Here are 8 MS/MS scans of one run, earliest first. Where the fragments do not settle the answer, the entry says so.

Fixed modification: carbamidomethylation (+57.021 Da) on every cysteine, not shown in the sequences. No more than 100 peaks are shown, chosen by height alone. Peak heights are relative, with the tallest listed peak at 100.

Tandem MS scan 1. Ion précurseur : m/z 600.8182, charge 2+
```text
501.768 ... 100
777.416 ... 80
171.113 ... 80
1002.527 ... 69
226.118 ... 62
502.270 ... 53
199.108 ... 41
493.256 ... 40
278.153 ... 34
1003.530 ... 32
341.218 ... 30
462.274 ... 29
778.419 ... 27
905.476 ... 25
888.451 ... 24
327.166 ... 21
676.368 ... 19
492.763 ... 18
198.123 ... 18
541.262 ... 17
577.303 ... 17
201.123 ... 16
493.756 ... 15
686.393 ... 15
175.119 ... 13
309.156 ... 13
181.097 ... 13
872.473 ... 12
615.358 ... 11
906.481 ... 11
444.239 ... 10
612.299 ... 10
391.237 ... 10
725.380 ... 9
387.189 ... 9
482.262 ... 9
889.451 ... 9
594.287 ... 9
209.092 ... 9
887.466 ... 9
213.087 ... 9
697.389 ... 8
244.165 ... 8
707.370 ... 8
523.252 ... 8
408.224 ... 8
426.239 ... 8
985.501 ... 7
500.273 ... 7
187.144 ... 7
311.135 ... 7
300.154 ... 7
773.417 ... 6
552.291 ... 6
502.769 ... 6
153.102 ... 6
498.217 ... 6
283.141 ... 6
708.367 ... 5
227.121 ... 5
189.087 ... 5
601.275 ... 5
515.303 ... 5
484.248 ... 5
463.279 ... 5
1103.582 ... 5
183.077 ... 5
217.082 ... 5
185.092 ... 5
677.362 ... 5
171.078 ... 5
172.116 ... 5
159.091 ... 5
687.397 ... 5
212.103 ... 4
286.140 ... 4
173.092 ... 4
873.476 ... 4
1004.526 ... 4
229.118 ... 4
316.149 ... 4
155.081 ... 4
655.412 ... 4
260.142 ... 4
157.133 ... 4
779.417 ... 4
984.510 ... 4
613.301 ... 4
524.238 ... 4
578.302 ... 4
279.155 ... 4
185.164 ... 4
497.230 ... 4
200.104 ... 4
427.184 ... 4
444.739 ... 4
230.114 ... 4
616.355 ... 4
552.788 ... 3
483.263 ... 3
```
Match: no reliable match

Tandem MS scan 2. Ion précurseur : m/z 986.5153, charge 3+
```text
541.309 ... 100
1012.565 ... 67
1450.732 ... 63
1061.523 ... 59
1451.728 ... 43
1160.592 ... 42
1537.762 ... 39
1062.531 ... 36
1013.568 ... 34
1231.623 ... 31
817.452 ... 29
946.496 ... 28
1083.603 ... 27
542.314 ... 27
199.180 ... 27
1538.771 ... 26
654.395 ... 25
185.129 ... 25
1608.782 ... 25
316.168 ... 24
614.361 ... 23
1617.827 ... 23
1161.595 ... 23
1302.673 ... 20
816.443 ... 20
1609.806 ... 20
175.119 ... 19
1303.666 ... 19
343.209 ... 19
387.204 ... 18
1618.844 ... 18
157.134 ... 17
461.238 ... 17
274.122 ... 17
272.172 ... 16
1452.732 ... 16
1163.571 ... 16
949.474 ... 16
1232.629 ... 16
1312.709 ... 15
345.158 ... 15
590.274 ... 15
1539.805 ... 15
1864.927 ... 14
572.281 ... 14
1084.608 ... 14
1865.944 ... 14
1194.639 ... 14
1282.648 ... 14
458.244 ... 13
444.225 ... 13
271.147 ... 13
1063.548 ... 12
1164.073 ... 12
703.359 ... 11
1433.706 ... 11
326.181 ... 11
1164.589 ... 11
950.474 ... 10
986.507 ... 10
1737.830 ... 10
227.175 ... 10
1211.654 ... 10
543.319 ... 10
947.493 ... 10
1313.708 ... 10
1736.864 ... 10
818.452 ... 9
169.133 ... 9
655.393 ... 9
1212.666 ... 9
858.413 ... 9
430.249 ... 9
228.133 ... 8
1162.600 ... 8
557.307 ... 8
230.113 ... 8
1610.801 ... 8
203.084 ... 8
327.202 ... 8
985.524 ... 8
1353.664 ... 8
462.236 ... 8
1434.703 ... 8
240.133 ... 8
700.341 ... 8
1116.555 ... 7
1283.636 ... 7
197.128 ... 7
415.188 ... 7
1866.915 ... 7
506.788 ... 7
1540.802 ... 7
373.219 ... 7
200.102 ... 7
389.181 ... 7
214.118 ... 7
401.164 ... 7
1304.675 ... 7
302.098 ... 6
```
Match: unknown

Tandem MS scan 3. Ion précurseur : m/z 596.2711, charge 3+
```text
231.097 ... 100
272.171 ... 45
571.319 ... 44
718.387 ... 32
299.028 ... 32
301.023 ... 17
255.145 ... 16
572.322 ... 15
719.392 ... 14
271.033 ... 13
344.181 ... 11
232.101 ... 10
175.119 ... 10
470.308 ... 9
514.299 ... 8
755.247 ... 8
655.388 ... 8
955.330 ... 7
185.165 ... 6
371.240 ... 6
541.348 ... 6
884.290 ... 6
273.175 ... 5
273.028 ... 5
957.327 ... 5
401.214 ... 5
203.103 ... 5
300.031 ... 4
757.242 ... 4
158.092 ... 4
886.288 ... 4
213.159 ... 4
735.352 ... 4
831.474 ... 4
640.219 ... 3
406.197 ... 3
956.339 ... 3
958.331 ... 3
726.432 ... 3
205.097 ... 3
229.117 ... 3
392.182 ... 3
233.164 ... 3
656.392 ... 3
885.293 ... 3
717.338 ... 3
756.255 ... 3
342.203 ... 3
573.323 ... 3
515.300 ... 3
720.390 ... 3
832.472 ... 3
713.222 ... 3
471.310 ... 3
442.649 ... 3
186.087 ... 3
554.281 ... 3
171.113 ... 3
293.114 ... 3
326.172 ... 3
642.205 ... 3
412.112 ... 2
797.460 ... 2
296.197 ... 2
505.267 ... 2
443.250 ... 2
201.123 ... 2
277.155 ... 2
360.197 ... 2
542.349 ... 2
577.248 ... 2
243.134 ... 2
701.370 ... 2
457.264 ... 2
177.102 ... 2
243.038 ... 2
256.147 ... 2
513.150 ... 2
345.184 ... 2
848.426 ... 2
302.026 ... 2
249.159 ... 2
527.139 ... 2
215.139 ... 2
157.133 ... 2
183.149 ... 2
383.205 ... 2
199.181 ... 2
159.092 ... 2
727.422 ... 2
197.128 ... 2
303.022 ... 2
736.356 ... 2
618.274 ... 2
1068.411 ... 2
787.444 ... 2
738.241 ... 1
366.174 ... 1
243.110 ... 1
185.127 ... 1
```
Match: none found
A peptide near this m/z would explain some peaks: VLTVKDMMAAANAVVPR [z=3] - 175.12 [y1] | 213.16 [b2] | 272.17 [y2] | 371.24 [y3] | 470.31 [y4] | 541.35 [y5] | 655.39 [y6] | 787.44 [b7] | 797.46 [y8]

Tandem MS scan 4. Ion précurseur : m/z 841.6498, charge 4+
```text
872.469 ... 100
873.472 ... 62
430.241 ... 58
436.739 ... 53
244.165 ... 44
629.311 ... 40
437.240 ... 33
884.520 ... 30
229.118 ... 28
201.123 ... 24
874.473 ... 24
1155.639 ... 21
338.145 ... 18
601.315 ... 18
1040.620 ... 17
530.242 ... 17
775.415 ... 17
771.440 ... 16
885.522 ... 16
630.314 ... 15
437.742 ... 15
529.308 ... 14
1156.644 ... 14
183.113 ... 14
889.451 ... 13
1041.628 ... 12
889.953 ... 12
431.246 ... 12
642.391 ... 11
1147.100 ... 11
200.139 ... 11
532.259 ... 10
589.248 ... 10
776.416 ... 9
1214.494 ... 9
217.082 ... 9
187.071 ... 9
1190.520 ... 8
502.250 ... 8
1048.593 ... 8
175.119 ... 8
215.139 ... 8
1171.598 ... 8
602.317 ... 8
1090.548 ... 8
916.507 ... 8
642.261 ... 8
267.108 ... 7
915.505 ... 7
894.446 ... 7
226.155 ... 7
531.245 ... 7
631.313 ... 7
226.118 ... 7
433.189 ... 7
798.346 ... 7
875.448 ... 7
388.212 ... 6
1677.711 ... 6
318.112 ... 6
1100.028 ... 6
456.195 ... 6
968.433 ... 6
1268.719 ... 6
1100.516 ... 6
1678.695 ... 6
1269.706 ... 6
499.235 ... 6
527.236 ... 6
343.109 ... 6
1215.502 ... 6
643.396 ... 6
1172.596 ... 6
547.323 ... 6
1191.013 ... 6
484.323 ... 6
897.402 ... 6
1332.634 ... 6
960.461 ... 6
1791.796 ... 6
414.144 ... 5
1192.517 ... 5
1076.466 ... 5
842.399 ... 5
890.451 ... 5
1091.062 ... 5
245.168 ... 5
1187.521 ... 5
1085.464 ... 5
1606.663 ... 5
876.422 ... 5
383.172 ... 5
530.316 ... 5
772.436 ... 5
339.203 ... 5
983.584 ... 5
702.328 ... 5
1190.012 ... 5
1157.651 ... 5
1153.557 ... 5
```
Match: not identified

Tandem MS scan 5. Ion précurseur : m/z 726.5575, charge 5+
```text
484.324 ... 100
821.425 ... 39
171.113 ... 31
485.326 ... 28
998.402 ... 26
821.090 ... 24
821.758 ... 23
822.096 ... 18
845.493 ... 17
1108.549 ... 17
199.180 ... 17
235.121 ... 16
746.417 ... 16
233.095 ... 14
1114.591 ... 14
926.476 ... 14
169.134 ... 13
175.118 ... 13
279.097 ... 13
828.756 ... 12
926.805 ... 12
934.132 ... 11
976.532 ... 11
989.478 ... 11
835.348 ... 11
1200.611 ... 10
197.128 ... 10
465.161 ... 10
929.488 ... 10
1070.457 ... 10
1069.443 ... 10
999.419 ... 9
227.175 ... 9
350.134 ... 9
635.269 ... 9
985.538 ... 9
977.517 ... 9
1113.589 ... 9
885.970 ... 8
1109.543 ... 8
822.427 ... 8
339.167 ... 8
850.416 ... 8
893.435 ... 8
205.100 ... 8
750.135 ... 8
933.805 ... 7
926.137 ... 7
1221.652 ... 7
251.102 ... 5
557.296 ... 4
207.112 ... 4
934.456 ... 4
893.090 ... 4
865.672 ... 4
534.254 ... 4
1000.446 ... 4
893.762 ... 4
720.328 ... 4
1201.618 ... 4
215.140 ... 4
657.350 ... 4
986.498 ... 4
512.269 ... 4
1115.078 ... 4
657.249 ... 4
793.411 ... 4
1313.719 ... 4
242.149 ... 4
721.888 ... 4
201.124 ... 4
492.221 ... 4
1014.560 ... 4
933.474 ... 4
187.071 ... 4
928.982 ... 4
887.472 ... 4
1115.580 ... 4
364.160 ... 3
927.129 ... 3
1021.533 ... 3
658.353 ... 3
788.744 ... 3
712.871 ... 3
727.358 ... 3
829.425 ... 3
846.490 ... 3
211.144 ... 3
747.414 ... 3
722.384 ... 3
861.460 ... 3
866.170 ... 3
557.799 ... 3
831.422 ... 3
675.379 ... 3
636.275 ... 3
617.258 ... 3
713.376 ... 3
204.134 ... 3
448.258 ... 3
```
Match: unknown

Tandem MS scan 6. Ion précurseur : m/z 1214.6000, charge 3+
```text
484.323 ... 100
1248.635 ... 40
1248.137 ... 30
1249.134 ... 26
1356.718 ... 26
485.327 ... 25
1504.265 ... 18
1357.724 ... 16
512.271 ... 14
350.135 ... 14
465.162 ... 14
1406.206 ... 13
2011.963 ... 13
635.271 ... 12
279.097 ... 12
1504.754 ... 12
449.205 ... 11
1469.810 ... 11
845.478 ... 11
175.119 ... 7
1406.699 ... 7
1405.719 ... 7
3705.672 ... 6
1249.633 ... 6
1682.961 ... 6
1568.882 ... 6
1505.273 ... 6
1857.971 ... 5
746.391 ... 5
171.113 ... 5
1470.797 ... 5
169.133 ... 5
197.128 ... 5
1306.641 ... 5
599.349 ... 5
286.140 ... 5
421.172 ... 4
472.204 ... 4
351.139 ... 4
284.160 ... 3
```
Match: unassigned

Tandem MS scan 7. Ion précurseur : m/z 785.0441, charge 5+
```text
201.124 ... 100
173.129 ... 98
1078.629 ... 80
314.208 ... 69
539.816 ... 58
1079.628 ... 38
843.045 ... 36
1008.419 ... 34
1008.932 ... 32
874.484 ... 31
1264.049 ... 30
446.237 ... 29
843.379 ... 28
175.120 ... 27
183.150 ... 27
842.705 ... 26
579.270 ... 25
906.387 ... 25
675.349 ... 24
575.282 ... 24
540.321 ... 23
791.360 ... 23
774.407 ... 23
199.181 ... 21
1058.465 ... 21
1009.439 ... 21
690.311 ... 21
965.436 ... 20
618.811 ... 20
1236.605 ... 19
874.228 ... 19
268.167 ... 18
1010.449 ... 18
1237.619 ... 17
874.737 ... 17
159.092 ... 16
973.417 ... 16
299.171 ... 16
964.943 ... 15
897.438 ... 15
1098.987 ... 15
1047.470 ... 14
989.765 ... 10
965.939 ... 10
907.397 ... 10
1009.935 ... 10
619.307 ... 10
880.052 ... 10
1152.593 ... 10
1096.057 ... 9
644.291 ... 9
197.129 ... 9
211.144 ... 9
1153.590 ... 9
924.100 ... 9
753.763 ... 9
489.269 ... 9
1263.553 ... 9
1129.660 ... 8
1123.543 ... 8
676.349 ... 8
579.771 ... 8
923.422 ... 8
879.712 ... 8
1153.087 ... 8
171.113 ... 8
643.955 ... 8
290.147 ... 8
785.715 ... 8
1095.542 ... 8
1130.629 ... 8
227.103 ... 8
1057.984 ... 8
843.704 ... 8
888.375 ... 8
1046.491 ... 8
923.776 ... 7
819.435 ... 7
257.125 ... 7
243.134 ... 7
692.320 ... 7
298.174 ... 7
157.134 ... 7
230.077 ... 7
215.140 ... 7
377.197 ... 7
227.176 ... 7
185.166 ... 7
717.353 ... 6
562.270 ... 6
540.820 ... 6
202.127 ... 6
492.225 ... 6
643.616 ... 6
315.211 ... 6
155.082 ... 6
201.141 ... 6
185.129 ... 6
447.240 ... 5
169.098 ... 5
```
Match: no peptide assigned

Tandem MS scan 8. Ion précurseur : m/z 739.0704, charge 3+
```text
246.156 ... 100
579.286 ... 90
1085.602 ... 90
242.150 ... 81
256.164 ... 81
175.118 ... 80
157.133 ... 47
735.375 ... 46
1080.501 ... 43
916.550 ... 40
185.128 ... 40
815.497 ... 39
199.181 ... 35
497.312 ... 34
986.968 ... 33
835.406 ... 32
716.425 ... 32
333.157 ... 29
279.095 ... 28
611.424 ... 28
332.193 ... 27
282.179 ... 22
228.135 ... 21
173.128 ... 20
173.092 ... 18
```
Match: none found

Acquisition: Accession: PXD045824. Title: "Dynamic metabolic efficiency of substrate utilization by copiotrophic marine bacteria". Species listed for the study: Alteromonas macleodii and Ruegeria pomeroyi DSS-3. Sample conditions: strain: DSS-3; material: cells; medium: acetate. Cleaved with trypsin. Instrument = Orbitrap Fusion.